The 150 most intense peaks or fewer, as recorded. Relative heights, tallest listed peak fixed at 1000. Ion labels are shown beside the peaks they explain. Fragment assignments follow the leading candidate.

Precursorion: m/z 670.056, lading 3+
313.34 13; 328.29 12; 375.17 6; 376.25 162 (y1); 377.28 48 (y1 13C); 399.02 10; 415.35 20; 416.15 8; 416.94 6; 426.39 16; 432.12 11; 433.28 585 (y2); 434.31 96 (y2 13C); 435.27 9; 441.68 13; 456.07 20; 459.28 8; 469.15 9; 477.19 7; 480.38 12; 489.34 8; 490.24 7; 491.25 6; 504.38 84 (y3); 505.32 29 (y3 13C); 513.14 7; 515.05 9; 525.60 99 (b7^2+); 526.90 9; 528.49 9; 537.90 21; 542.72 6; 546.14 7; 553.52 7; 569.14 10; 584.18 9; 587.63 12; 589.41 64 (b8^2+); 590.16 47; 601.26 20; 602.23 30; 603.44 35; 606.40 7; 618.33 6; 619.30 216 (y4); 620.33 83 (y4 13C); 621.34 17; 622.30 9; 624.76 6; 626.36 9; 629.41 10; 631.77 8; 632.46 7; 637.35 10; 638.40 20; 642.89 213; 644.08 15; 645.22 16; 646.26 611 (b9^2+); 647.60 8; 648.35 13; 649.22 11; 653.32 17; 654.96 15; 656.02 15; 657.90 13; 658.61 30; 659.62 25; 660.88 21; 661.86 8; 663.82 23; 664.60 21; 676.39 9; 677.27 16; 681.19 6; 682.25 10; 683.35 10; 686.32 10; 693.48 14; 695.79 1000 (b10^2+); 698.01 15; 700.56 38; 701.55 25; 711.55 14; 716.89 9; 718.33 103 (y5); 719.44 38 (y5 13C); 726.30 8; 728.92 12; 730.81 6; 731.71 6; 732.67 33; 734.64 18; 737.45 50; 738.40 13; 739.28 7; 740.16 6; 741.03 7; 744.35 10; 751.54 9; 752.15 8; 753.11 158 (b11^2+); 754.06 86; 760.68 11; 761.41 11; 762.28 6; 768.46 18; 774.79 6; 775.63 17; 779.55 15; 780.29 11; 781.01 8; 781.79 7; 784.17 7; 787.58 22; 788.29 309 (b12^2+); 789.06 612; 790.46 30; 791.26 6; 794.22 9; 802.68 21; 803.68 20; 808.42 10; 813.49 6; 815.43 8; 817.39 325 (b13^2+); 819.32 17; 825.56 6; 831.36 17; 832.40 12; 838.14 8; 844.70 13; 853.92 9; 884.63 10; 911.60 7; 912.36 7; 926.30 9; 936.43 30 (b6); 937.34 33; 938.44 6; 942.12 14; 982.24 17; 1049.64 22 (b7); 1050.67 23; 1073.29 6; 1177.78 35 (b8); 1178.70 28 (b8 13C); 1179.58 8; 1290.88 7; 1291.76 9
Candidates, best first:
#1 [+229.1629]-PVTDFFLQLVDAGK[+229.1629], probability 0.99
PTMs: a TMT 6/10/11-plex tag on the N-terminus and a TMT 6/10/11-plex tag on K14
Molecular formula: C89[13C]8H152N18[15N]2O25
Explained intensity: 62%
Protein: Leucine-rich PPR motif-containing protein, mitochondrial (LRPPRC, P42704)
Location: 1253-1266
Organism: Homo sapiens
Neutral mass: 2007.146 Da

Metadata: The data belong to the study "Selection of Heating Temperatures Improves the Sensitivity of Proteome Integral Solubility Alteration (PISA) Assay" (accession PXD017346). The sample was sourced from Homo sapiens. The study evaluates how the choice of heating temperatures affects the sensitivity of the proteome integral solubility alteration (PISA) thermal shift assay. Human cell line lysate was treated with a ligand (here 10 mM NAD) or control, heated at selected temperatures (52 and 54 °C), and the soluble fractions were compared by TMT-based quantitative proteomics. Recorded for this sample: material: cell line lysate. Digestion: trypsin. Setup: Orbitrap Fusion, CID. Expect fragment mass errors of up to 0.5 m/z.